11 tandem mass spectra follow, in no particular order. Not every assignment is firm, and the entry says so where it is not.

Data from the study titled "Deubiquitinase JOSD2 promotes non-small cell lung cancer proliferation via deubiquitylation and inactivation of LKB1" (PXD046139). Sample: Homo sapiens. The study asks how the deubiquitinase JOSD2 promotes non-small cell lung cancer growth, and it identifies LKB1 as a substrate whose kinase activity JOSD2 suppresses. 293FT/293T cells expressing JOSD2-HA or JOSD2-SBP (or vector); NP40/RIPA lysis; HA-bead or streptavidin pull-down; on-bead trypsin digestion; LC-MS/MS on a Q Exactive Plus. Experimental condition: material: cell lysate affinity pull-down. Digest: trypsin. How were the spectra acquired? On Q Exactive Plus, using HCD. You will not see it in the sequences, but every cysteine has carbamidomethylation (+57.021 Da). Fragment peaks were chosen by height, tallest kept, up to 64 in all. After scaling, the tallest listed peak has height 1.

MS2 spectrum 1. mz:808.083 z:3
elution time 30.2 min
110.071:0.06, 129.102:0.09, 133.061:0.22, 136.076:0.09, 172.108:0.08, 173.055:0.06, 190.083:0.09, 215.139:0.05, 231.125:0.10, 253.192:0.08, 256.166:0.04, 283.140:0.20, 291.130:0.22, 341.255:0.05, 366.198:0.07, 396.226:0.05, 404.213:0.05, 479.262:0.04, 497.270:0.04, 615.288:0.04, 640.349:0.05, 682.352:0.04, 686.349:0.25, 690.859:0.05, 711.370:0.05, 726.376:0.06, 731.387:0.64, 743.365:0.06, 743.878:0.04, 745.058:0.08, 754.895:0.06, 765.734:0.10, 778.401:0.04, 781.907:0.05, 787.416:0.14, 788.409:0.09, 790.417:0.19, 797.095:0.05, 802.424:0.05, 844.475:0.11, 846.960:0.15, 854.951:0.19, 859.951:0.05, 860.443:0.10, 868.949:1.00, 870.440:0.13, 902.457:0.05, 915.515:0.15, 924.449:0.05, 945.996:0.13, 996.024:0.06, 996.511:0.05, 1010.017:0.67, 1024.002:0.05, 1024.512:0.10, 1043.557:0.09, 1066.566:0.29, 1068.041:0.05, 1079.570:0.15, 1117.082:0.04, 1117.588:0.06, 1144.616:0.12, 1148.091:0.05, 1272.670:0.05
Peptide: not identified
Precursor neutral mass: 2421.227 Da

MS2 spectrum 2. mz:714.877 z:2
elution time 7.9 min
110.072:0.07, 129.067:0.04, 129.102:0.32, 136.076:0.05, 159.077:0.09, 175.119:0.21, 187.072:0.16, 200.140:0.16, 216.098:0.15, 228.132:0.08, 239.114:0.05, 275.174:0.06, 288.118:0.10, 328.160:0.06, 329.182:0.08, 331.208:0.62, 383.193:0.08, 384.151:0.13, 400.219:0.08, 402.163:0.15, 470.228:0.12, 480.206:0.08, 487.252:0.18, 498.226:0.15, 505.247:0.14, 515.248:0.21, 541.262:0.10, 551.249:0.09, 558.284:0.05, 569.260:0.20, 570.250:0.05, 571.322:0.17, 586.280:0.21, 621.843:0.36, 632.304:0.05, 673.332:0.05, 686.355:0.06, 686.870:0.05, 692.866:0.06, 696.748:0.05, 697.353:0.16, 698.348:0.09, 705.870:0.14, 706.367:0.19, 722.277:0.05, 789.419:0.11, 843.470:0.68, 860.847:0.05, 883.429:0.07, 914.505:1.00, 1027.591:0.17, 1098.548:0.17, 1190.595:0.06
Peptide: not identified
Precursor neutral mass: 1427.739 Da

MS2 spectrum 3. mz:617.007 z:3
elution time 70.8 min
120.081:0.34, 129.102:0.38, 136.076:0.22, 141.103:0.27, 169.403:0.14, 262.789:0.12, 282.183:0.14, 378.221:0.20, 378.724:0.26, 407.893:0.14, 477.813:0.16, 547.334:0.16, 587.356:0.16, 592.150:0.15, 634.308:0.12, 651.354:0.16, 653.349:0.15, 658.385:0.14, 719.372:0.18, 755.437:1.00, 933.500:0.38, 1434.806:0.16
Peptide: QPTPVQLGCIPAILEGR (0.90)
Theoretical neutral mass: 1847.9928 Da; Matched intensity: 35%; Precursor neutral mass: 1847.999 Da
Assignments:
y7++ 378.221
y5 587.356
b6-NH3 634.308
b6 651.354
y6 658.385
y7 755.437

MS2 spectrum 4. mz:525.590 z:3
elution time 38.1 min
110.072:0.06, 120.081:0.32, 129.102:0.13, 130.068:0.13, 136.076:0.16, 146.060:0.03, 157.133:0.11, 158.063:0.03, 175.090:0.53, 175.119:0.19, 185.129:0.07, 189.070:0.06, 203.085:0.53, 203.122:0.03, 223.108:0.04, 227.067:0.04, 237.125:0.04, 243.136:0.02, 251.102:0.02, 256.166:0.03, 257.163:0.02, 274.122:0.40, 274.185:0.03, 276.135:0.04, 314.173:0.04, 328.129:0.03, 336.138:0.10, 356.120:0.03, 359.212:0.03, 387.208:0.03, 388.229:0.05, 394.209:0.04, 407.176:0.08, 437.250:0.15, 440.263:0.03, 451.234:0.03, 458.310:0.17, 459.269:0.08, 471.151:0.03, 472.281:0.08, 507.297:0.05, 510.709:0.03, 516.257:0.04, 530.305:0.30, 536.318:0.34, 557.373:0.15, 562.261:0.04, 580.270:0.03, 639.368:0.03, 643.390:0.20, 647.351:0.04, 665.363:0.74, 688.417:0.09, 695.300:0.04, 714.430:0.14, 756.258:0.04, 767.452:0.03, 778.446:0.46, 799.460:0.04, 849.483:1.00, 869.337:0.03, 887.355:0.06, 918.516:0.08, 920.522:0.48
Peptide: none found
Precursor neutral mass: 1573.748 Da

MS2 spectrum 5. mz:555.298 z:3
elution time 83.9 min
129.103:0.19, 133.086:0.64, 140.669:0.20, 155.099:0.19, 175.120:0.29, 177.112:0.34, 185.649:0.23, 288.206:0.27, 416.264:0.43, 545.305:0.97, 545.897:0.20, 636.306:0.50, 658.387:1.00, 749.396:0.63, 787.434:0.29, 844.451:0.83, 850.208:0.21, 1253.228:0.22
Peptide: not identified
Precursor neutral mass: 1662.872 Da

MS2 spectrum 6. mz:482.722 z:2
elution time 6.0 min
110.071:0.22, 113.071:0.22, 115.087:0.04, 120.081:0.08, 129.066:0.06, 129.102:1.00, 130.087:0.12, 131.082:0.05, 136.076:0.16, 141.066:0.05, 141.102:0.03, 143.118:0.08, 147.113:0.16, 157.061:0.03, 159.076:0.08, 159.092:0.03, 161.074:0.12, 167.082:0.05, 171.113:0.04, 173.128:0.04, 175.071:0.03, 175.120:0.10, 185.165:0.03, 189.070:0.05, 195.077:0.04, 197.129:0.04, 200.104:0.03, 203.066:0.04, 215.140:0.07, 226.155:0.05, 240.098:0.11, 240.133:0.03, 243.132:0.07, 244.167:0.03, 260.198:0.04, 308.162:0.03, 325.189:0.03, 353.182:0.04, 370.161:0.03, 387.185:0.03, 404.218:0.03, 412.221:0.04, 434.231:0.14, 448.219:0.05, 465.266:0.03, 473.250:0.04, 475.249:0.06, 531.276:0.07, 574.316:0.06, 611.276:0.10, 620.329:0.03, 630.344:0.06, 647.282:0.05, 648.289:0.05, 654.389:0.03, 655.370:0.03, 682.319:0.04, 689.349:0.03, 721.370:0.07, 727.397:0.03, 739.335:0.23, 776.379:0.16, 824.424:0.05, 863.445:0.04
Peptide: GMSDVAQEK (0.95)
Theoretical neutral mass: 963.4331 Da; Matched intensity: 36%; Precursor neutral mass: 963.429 Da
Assignments:
y1-H2O 129.102
y1-NH3 130.087
y1 147.113
a2 161.074
b2 189.070
y3-NH3 387.185
y3 404.218
y4 475.249
y5 574.316
y6 689.349
y7 776.379

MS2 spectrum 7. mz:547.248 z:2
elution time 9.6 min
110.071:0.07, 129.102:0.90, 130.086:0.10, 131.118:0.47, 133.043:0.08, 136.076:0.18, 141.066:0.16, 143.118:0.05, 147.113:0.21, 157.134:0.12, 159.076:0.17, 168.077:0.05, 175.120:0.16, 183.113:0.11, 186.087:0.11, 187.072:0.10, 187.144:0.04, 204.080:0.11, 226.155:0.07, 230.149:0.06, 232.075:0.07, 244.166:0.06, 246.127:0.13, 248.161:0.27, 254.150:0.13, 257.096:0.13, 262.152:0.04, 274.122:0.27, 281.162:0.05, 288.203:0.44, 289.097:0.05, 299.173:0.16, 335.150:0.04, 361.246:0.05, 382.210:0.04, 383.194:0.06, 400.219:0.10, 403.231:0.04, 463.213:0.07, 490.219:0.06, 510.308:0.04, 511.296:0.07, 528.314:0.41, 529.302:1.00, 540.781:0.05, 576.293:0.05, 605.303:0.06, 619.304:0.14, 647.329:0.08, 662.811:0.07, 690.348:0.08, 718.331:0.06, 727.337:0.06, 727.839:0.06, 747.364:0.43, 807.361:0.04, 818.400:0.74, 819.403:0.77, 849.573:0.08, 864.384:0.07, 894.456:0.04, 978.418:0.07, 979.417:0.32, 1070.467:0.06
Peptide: ASAGSGMEEVR (0.50)
Precursor neutral mass: 1092.481 Da
Assignments:
b2-H2O 141.066
b2 159.076
y1 175.120
y3 403.231
y7 807.361
y8 864.384

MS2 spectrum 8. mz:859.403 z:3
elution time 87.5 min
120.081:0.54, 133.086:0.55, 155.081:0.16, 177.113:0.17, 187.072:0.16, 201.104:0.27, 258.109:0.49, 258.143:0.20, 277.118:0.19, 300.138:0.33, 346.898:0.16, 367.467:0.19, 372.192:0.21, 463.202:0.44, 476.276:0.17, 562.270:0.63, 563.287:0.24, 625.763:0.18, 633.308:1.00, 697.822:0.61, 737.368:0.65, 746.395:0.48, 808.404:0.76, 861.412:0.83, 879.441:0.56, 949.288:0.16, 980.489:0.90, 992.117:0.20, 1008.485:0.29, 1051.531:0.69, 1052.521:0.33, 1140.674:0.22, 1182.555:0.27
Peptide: none found
Precursor neutral mass: 2575.187 Da

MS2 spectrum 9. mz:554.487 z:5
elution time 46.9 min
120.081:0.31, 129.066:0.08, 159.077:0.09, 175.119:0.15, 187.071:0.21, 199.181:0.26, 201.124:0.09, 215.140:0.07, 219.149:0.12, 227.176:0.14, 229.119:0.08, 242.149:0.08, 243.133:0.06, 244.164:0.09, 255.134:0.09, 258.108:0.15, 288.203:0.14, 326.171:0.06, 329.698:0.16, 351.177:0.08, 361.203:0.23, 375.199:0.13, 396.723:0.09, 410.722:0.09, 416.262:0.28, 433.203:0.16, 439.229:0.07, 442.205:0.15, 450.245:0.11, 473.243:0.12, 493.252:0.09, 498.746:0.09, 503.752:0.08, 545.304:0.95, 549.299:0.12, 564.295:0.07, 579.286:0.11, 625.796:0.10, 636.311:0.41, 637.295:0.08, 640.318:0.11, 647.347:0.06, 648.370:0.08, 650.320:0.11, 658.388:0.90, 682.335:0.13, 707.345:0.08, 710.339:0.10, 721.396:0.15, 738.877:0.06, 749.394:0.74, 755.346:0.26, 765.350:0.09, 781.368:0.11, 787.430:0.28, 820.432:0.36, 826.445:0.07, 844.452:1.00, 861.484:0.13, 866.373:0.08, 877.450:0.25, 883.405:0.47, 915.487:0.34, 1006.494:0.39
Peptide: unidentified
Precursor neutral mass: 2767.399 Da

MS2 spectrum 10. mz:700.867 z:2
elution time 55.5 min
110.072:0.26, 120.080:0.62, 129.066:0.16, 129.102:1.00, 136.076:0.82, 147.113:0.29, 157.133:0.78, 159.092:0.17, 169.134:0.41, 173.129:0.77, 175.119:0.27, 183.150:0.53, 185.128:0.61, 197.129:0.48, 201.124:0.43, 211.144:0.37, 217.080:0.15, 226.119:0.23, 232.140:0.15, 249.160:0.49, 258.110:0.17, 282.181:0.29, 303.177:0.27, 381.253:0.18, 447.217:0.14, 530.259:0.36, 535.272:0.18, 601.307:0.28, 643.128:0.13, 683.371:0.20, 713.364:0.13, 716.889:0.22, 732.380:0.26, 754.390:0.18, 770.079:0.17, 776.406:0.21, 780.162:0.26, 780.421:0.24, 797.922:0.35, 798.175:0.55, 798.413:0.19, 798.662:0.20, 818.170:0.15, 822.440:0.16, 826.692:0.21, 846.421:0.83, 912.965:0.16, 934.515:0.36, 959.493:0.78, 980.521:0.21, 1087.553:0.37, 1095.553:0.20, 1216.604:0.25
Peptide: not identified
Precursor neutral mass: 1399.719 Da

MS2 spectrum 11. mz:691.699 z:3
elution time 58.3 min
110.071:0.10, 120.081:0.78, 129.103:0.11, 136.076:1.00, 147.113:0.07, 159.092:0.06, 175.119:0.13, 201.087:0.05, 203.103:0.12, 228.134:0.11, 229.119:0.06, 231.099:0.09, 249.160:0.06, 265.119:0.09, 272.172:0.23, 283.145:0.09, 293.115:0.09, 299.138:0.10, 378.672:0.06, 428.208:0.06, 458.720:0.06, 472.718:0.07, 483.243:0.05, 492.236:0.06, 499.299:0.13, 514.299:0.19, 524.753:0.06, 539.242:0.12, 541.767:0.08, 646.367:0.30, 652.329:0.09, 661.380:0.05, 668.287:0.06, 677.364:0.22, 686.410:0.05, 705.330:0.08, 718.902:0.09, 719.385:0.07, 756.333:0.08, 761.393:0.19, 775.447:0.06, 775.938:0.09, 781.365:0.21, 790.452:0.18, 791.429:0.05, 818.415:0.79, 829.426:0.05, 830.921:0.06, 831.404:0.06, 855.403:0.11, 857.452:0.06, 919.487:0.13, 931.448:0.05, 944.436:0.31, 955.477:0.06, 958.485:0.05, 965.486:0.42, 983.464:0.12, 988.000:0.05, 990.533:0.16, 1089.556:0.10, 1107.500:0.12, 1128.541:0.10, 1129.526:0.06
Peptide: none found
Precursor neutral mass: 2072.075 Da